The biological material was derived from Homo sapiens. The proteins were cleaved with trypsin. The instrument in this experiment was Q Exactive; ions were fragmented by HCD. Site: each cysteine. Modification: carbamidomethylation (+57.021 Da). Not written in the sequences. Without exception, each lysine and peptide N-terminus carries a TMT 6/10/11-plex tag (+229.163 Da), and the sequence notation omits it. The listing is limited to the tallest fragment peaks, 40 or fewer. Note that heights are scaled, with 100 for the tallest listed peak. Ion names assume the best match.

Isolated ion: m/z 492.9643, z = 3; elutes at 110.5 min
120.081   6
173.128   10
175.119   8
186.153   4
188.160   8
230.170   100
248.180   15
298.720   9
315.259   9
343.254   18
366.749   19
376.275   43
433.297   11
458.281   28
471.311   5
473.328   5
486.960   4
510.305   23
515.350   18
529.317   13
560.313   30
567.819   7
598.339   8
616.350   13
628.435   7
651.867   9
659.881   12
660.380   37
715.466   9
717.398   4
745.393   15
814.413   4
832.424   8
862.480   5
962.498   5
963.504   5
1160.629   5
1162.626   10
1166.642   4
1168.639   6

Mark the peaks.
230.170 (tag ion) | 315.259 (a1) | 343.254 (b1) | 366.749 (y4(2+)) | 376.275 (y1) | 458.281 (b2) | 486.960 (precursor-H2O(3+)) | 510.305 (y7(2+)) | 515.350 (y2-NH3) | 529.317 (b3) | 567.819 (y8(2+)) | 598.339 (b4-H2O) | 616.350 (b4) | 628.435 (y3-NH3) | 715.466 (y4-NH3) | 717.398 (a5) | 745.393 (b5) | 814.413 (b6-H2O) | 832.424 (b6)

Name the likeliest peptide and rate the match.
LDASESLRK
Est. probability: 99%